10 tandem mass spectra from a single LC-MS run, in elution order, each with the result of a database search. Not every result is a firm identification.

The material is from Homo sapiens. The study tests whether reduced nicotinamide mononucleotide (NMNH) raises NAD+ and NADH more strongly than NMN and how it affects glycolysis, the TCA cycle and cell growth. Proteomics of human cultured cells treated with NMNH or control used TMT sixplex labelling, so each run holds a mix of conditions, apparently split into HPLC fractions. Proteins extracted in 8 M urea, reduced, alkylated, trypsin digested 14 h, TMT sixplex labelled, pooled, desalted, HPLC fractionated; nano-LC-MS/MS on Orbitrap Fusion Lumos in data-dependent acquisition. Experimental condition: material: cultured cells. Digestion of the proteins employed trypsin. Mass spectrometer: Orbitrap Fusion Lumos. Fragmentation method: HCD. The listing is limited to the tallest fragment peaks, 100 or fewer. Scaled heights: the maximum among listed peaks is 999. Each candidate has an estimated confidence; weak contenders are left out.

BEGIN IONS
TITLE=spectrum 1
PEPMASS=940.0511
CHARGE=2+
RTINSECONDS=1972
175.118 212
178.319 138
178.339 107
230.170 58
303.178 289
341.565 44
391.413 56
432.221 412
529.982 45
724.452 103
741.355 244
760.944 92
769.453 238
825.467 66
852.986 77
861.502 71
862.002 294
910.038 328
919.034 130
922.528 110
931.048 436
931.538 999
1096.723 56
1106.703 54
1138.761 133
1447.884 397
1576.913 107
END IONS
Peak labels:
175.118 y1 +R
303.178 y2 +Q
432.221 y3 +E
741.355 y6 +PPD
769.453 y11^2
1138.761 b8
1447.884 b11 +PPD
724.452 b11^2
1576.913 b12 +E
852.986 b13^2 +Q
760.944 y11-NH3^2
825.467 y12-NH3^2
931.048 precursor-H2O^2
931.538 precursor-NH3^2
230.170 cleaved tag
Sequence: IVEGILK[TMT6plex]RPPDEQR, likely, 80%

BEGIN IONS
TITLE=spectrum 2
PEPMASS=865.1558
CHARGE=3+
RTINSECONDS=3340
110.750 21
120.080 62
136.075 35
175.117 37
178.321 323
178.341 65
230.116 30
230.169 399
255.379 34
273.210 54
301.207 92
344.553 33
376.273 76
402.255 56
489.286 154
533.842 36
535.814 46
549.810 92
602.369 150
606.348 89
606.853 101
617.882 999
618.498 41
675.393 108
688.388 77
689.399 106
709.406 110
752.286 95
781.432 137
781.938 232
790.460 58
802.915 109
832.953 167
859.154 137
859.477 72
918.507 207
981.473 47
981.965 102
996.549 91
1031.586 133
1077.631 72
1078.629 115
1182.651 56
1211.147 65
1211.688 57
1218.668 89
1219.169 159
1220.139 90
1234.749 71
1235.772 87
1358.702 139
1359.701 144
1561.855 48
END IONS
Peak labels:
376.273 y1 +K[TMT6plex]
709.406 y4 +TTM
533.842 y5^2 +K[TMT6plex]
1234.749 y7 +PA
617.882 y7^2
675.393 y8^2 +D
1561.855 y10 +PD
781.432 y10^2
301.207 b1 +[TMT6plex]-A
402.255 b2 +T
489.286 b3 +S
602.369 b4 +I
689.399 b5 +S
790.460 b6 +T
918.507 b7 +Q
1031.586 b8 +L
1358.702 b11 +PDD
273.210 a1
859.154 precursor-NH3^3
230.169 cleaved tag
781.938 y10^2 iso1
1359.701 b11 iso1
Sequence: [TMT6plex]-ATSISTQLPDDPAK[TMT6plex]TTMK[TMT6plex] isolated at M+1, near certain, 99%
Calculated mass: 2591.4449 Da
Matched intensity: 59%

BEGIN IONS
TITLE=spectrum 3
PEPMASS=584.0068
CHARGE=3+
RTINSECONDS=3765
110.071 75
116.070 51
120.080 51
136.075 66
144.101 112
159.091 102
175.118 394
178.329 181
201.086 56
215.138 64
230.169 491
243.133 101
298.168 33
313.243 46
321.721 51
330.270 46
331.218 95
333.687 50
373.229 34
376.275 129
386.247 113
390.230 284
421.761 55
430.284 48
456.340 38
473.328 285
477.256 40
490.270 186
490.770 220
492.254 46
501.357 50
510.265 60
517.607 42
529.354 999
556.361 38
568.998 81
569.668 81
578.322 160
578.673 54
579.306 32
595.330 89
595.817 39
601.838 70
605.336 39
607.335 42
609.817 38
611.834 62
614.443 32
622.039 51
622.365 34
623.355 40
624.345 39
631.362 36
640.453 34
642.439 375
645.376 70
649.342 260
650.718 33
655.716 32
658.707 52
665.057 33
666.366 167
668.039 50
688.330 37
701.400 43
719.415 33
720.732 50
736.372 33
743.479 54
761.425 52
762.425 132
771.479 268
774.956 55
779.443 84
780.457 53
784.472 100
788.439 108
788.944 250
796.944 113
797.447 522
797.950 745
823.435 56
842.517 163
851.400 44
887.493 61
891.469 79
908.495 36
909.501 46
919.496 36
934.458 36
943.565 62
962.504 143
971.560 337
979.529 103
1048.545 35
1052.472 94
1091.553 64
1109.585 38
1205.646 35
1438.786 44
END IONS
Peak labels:
175.118 y1 +R
331.218 y2 +R
595.330 y4 +TY
298.168 y4^2
666.366 y5 +A
333.687 y5^2
779.443 y6 +I
390.230 y6^2
908.495 y7 +E
979.529 y8 +A
490.270 y8^2
529.354 b2 +[TMT6plex]-VK[Lactyl]
642.439 b3 +L
321.721 b3^2
771.479 b4 +E
386.247 b4^2
842.517 b5 +A
421.761 b5^2
971.560 b6 +E
477.256 y3-NH3
649.342 y5-NH3
762.425 y6-NH3
891.469 y7-NH3
962.504 y8-NH3
1091.553 y9-NH3
701.400 b10-H2O^2
501.357 a2
614.443 a3
943.565 a6
201.086 int. EA
215.138 int. LE-CO
243.133 int. LE
492.254 int. ATYR
136.075 imm Y
230.169 cleaved tag
490.770 y8^2 iso1
Sequence: [TMT6plex]-VK[Lactyl]LEAEIATYRR, likely, 75%

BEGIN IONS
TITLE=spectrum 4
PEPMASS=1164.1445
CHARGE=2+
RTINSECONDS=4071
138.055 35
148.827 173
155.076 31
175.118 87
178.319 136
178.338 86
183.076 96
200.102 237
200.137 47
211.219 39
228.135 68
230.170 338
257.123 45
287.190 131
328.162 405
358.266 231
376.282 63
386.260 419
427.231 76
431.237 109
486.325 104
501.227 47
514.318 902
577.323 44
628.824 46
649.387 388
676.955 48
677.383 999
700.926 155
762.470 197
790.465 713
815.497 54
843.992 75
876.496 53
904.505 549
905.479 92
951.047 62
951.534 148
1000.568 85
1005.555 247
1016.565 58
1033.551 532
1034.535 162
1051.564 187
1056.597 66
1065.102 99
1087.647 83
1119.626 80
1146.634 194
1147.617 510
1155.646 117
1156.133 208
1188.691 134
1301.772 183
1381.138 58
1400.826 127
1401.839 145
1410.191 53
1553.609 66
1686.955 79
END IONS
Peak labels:
175.118 y1 +R
431.237 y4 +NAA
1087.647 y8
1188.691 y9 +T
1301.772 y10 +L
1400.826 y11 +V
700.926 y11^2
951.047 y16^2
1000.568 y17^2 +V
200.102 b2 +AQ
328.162 b3 +Q
427.231 b4 +V
1119.626 y19-H2O^2
183.076 b2-NH3
1155.646 precursor-NH3^2
230.170 cleaved tag
1401.839 y11 iso1
Sequence: AQQVSQGLDVLTAK[TMT6plex]VENAAR, very likely, 90%
Calculated mass: 2326.2808 Da
Matched intensity: 23%

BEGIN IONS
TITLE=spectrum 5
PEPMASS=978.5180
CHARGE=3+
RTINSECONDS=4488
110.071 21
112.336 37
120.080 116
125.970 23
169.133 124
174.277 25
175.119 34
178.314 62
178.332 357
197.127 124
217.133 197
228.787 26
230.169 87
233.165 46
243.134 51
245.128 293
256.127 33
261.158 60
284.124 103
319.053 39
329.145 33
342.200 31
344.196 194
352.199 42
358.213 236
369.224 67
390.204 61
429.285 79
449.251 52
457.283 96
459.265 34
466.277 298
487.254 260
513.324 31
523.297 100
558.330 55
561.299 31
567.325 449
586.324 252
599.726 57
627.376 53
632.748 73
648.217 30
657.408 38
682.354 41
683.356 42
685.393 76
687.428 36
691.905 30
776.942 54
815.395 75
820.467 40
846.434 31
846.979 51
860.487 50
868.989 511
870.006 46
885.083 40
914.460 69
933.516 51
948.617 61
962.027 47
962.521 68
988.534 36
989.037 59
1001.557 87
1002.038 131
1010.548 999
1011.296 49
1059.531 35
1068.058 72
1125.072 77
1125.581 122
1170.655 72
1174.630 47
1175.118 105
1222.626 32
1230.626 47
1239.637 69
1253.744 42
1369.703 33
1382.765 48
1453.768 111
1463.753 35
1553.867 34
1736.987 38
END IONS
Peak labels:
175.119 y1 +R
369.224 y3 +PP
466.277 y4 +P
567.325 y5 +T
682.354 y6 +D
1253.744 y9 +TLK[TMT6plex]
627.376 y9^2
1382.765 y10 +E
691.905 y10^2
776.942 y12^2 +GL
820.467 y13^2 +S
1736.987 y14 +P
868.989 y14^2
933.516 y15^2 +E
962.027 y16^2 +G
1010.548 y17^2 +P
1068.058 y18^2 +D
1125.072 y19^2 +N
1174.630 y20^2 +V
197.127 b2 +VP
344.196 b3 +F
457.283 b4 +L
586.324 b5 +E
685.393 b6 +V
914.460 b8 +ND
352.199 y3-NH3
449.251 y4-NH3
860.487 y14-NH3^2
1001.557 y17-H2O^2
1002.038 y17-NH3^2
1230.626 y21-NH3^2
1175.118 b20-H2O^2
169.133 a2
429.285 a4
558.330 a5
217.133 int. PF-CO
233.165 int. FL-CO
243.134 int. LE
245.128 int. PF
261.158 int. FL
284.124 int. PGE
329.145 int. VND
342.200 int. LEV
358.213 int. PFL
390.204 int. FLE
487.254 int. PFLE
687.428 int. TLK[TMT6plex]D
120.080 imm F
230.169 cleaved tag
962.521 y16^2 iso1
1125.581 y19^2 iso1
Sequence: VPFLEVNDPGEPSGLETLK[TMT6plex]DTPPPR, near certain, 99%
Calculated mass: 2932.5385 Da
Matched intensity: 77%

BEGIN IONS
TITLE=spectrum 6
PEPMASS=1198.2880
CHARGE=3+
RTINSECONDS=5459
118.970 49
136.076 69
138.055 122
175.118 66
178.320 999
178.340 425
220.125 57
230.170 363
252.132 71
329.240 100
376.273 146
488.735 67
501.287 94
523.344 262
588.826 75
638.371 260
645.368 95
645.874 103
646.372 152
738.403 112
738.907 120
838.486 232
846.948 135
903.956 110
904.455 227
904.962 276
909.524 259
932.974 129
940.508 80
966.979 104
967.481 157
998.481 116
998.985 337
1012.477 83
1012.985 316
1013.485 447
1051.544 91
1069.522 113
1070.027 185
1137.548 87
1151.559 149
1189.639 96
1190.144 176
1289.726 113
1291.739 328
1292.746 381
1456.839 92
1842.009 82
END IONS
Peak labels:
376.273 y1 +K[TMT6plex]
523.344 y2 +F
638.371 y3 +D
838.486 y5 +SI
909.524 y6 +A
1291.739 y10
646.372 y10^2
1151.559 y18^2
329.240 b1 +[TMT6plex]-V
501.287 b3 +GD
588.826 b7^2
1289.726 b8 +I
645.368 b8^2
738.403 b9^2 +W
903.956 b12^2 +SED
1012.477 b14^2 +GC[Carbamidomethyl]
136.076 imm Y
230.170 cleaved tag
645.874 b8^2 iso1
738.907 b9^2 iso1
904.455 b12^2 iso1
904.962 b12^2 iso2
1012.985 b14^2 iso1
1013.485 b14^2 iso2
1292.746 y10 iso1
Sequence: [TMT6plex]-VGDK[TMT6plex]C[Carbamidomethyl]SAIWSEDGC[Carbamidomethyl]IYPATIASIDFK[TMT6plex] isolated at M+2, near certain, 99%
Calculated mass: 3589.8405 Da
Matched intensity: 56%

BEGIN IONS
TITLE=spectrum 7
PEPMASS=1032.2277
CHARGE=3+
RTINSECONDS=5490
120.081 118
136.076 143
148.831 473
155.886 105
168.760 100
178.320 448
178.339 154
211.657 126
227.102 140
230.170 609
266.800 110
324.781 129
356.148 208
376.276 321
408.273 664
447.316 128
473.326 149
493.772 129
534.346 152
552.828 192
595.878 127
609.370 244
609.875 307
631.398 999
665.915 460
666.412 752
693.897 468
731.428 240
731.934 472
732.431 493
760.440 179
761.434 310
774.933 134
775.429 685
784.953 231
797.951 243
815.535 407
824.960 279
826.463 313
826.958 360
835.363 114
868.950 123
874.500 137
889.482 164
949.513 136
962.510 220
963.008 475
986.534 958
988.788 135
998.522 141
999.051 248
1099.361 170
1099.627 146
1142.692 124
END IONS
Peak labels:
376.276 y1 +K[TMT6plex]
447.316 y2 +A
534.346 y3 +S
631.398 y4 +P
760.440 y5 +E
889.482 y6 +E
986.534 y7 +P
493.772 y7^2
1099.627 y8 +L
815.535 b3 +[TMT6plex]-IK[TMT6plex]N[Deamidated]
408.273 b3^2
552.828 b6^2 +GMT
609.370 b7^2 +L
665.915 b8^2 +L
731.428 b9^2 +M
356.148 int. PEE
230.170 cleaved tag
609.875 b7^2 iso1
666.412 b8^2 iso1
731.934 b9^2 iso1
732.431 b9^2 iso2
Sequence: [TMT6plex]-IK[TMT6plex]N[Deamidated]GMTLLMMGSADALPEEPSAK[TMT6plex] isolated at M+2, very likely, 90%
Calculated mass: 3091.6576 Da
Matched intensity: 53%

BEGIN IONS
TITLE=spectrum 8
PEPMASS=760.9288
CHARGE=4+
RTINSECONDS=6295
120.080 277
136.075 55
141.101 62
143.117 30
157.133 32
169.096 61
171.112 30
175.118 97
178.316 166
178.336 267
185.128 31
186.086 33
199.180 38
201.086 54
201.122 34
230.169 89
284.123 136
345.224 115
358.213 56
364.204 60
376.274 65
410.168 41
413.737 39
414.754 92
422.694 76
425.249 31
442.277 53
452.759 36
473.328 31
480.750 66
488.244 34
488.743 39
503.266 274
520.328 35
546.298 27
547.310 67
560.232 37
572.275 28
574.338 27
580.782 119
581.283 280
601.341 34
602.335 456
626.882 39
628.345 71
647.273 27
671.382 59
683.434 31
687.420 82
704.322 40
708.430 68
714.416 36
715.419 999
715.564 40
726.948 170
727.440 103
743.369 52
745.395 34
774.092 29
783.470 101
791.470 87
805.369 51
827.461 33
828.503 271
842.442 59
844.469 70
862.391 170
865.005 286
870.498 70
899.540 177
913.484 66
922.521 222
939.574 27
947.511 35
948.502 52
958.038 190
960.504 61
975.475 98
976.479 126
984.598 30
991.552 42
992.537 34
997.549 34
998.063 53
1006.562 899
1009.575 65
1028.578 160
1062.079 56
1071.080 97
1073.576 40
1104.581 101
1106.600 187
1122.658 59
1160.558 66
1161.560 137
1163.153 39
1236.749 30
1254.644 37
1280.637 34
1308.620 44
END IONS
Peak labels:
175.118 y1 +R
345.224 y3 +GL
783.470 y7
939.574 y8 +R
683.434 y12^2
726.948 y13^2 +S
791.470 y14^2 +E
865.005 y15^2 +F
922.521 y16^2 +D
958.038 y17^2 +A
1006.562 y18^2 +P
671.382 y18^3
1071.080 y19^2 +E
1106.600 y20^2 +A
1163.153 y21^2 +L
503.266 b3 +[TMT6plex]-TGD
602.335 b4 +V
715.419 b5 +L
828.503 b6 +L
899.540 b7 +A
1028.578 b8 +E
1009.575 y9-NH3
1122.658 y10-NH3
997.549 y18-H2O^2
1062.079 y19-H2O^2
574.338 a4
687.420 a5
141.101 int. PA-CO
143.117 int. GL-CO
157.133 int. LA-CO
169.096 int. PA
171.112 int. GL
185.128 int. LA
201.086 int. AE
201.122 int. SL
284.123 int. PAD
560.232 int. PADFE
120.080 imm F
230.169 cleaved tag
Sequence: [TMT6plex]-TGDVLLAEPADFESLLLSRPVLEGLR isolated at M+1, near certain, 99%
Calculated mass: 3038.6855 Da
Matched intensity: 61%

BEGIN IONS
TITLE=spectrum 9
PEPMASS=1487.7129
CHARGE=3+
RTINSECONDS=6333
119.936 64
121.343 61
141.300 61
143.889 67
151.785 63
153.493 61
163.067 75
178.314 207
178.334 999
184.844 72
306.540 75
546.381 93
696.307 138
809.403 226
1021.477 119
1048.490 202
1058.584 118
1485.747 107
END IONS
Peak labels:
696.307 y5
809.403 y6 +L
1021.477 y8 +PD
1048.490 b7
1485.747 b12
Sequence: [TMT6plex]-C[Carbamidomethyl]DVTQSQPLGAVPLPPADC[Carbamidomethyl]VLSTLC[Carbamidomethyl]LDAAC[Carbamidomethyl]PDLPTYC[Carbamidomethyl]R isolated at M+1, toss-up, 60%

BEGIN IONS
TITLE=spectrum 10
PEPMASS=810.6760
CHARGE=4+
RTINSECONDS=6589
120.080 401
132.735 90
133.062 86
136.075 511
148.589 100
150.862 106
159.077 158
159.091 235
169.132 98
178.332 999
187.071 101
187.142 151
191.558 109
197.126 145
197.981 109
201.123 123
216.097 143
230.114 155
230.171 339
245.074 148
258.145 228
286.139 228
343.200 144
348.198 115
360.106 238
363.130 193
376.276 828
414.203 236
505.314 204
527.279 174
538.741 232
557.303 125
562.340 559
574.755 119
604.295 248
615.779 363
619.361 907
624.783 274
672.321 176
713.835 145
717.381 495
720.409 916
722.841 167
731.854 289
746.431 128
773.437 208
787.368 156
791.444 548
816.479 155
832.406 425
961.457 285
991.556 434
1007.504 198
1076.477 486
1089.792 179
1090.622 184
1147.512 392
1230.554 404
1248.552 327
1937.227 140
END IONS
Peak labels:
376.276 y1 +K[TMT6plex]
505.314 y2 +E
562.340 y3 +G
619.361 y4 +G
720.409 y5 +T
791.444 y6 +A
991.556 y8 +SL
1090.622 y9 +V
604.295 b3 +[TMT6plex]-MQD
717.381 b4 +L
832.406 b5 +D
961.457 b6 +E
1076.477 b7 +D
1147.512 b8 +A
1248.552 b9 +T
773.437 y6-H2O
1230.554 b9-H2O
159.077 int. TG
187.071 int. DA
201.123 int. SL
216.097 int. TGG
230.114 int. TQ
343.200 int. LTQ
360.106 int. DED
159.091 imm W
230.171 cleaved tag
Sequence: [TMT6plex]-MQDLDEDATLTQLATAW[Oxidation]VSLATGGEK[TMT6plex] isolated at M+1, very likely, 90%
Calculated mass: 3237.6481 Da
Matched intensity: 57%